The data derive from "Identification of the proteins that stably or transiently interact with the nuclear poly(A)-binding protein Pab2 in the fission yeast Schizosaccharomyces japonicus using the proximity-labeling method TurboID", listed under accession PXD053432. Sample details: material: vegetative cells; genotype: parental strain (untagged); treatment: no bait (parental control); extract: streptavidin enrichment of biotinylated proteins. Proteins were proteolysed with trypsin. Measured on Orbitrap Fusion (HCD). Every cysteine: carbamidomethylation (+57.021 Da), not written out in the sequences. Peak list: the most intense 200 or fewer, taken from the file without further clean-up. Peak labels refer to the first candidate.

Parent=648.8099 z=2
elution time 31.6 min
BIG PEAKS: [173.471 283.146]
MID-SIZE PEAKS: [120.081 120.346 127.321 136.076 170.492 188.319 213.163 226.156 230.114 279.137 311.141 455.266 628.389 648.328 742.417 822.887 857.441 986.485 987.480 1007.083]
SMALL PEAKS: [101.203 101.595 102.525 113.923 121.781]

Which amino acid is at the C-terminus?
N (asparagine).

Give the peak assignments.
230.114 is y2, 455.266 is y4, 742.417 is y7, 857.441 is y8, 986.485 is y9, 311.141 is b2, 283.146 is a2, 226.156 is int. PK, 120.081 is imm. F, 136.076 is imm. Y, 987.480 is y9 M+1

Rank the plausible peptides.
FYEDSSLPKPN
Probability correct: 99%
Other possibilities: -